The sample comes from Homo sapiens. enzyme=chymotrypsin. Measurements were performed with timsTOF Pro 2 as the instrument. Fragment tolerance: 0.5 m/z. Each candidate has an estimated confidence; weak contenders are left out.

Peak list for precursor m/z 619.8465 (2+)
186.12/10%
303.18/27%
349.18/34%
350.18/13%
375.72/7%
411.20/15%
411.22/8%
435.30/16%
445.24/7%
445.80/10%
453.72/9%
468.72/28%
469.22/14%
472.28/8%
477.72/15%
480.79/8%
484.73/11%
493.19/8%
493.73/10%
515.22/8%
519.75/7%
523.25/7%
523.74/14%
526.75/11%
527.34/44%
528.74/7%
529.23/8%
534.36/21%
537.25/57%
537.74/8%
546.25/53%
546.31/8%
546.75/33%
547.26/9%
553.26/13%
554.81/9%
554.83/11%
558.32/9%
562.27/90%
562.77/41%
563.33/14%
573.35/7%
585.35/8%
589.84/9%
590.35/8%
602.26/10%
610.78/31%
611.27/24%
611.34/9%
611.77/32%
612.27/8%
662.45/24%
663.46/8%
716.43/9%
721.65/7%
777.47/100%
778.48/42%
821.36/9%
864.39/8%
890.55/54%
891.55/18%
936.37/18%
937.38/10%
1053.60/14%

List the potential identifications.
{"ANYIDKVRFL": "98%"}

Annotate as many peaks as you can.
y3 = 435.30; y4 = 534.36; y5 = 662.45; y6 = 777.47; y7 = 890.55; y7^2+ = 445.80; y8 = 1053.60; y8^2+ = 527.34; b2 = 186.12; b3 = 349.18; b8^2+ = 480.79; b4-NH3 = 445.24; p-H2O^2+ = 610.78; p-NH3^2+ = 611.77; y5 M+1 = 663.46; y6 M+1 = 778.48; y7 M+1 = 891.55

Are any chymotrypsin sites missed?
Yes, 2: after Y3 and F9.

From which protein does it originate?
Vimentin (VIM, P08670), residues 115 to 124.

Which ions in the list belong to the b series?
b2, b3 and b8.